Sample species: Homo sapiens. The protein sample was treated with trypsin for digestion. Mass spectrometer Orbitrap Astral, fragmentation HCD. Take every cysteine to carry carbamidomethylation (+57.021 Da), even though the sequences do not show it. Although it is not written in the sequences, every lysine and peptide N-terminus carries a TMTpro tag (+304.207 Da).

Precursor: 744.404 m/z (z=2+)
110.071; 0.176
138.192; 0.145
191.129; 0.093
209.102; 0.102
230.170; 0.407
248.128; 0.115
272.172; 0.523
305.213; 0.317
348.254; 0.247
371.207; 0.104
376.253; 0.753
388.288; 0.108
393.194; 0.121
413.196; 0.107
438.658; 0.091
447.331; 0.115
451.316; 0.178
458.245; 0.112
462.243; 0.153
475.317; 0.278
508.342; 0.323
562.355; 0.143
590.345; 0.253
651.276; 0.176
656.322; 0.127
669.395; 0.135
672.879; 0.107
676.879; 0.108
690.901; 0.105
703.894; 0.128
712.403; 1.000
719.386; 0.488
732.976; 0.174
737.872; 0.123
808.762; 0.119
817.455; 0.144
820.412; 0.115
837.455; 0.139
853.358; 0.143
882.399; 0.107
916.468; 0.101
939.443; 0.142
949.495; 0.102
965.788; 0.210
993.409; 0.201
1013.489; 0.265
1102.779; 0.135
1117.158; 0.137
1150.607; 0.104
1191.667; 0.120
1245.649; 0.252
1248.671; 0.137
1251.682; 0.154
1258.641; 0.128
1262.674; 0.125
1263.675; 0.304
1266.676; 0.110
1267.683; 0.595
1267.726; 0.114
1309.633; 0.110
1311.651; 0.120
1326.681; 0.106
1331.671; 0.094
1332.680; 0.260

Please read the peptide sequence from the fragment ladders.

A neutral mass of 1486.793 Da follows from the precursor at m/z 744.404 with charge 2+.

y ions: C-terminus first, starting mass water plus a proton (19.018):
y1 451.316: +432.298 = K(+304.21)
y2 508.342: +57.026 = G
y? 1013.489: +505.147 = an unassigned stretch
MH+ - last y ion: 474.31 = possibly A + V, or G + L/I, after taking off the terminal +304.21

b ions read from the N-terminal end; the starting point is a proton (1.007):
b1 376.253: +375.246 = A with the terminal +304.21
b2 475.317: +99.064 = V
b3 590.345: +115.028 = D
b4 719.386: +129.041 = E

b 719.386 plus y 508.342 differs from the neutral mass plus two protons by 261.08 = possibly C(+57.02) + T, or M(+15.99) + N

These steps get as far as AVDE[261.08]GK, leaving the gaps open.

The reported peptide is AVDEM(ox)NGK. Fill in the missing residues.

261.08: M(ox)N, 261.078 by calculation
Total: 1486.795 Da calculated, 1486.793 Da from the precursor.

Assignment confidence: 99%
Assignments:
305.213	tag ion
348.254	a1+
376.253	b1+
447.331	a2+
451.316	y1+
475.317	b2+
508.342	y2+
562.355	a3+
590.345	b3+
712.403	precursor-CH4SO++
719.386	b4+
916.468	b6-CH4SO+
1013.489	y6+